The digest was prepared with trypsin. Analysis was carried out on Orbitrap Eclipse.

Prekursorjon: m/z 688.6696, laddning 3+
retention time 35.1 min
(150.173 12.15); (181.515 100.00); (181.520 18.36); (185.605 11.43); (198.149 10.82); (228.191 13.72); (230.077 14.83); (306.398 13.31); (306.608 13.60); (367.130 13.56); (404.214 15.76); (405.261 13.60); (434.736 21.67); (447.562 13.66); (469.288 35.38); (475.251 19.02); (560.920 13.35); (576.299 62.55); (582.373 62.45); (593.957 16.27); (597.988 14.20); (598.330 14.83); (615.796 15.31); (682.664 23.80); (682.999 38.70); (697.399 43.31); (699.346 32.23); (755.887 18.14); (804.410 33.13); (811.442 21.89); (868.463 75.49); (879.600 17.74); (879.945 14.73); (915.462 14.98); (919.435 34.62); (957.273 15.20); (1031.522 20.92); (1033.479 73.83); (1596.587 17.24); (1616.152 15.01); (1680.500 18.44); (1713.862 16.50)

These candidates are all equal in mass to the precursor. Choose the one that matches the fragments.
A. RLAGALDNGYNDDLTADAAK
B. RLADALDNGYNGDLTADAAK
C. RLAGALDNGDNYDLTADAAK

Candidate A. Matching the b and y ions to the spectrum gives 13 for A, 4 for B and 10 for C.

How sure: firm, 99%
Peak labels:
- 868.463: b9
- 1033.479: y10
- 576.299: y6
- 582.373: b6
- 697.399: b7
- 682.999: precursor-NH3^3
- 469.288: b5
- 919.435: y9
- 804.410: y8
- 682.664: precursor-H2O^3
- 811.442: b8
- 434.736: b9^2
- 1031.522: b10
- 475.251: y5
- 404.214: y4
- 230.077: int. DN